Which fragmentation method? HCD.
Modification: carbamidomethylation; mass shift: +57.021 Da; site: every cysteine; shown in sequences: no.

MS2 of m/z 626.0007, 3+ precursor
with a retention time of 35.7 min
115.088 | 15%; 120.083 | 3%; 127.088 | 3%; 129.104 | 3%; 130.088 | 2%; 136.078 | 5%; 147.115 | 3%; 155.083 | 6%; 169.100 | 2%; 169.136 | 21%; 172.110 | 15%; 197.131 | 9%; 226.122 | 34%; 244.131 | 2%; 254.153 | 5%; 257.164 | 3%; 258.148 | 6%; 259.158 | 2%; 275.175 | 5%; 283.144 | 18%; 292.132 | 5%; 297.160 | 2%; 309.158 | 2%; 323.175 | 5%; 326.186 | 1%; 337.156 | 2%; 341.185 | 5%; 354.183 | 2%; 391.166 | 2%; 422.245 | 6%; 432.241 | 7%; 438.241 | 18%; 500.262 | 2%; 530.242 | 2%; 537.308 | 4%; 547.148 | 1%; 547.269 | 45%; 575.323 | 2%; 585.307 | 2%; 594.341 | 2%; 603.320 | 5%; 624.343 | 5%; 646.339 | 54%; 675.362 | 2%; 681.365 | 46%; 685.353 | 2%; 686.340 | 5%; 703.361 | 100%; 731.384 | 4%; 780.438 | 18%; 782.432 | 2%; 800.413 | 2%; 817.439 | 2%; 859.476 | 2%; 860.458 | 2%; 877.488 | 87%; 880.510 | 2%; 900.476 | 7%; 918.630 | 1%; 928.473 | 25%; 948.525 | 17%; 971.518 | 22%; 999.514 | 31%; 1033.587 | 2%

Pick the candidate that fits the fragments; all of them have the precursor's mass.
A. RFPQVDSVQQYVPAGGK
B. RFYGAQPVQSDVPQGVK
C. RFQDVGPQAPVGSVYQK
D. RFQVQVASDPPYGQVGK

Option C: RFQDVGPQAPVGSVYQK. Count the b and y ions that match: 1 for A, 1 for B, 18 for C and 2 for D.

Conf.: 0.99
Fragment ions: 703.361 is b6, 877.488 is y8, 646.339 is b5, 681.365 is y6, 547.269 is b4, 226.122 is int. PQ, 999.514 is b9, 928.473 is b8, 971.518 is a9, 169.136 is int. PV-CO, 438.241 is y3, 283.144 is int. GPQ, 780.438 is y7, 948.525 is y9, 197.131 is int. PV, 900.476 is a8, 432.241 is b3, 155.083 is int. GP, 258.148 is y2-NH3, 341.185 is y6²⁺, 292.132 is int. YQ, 686.340 is b6-NH3, 603.320 is int. PVGSVY, 624.343 is y5, 254.153 is int. VGP, 136.078 is Imm-Y, 275.175 is y2, 537.308 is y4, 147.115 is y1, 129.104 is y1-H2O, 120.083 is Imm-F, 127.088 is int. GP-CO, 257.164 is y2-H2O, 169.100 is int. AP, 675.362 is a6, 500.262 is b9²⁺, 685.353 is b6-H2O, 860.458 is y8-NH3, 530.242 is b4-NH3, 297.160 is int. PQA, 354.183 is int. GPQA, 800.413 is b7, 391.166 is int. FQD, 244.131 is int. VGS, 859.476 is y8-H2O, 130.088 is y1-NH3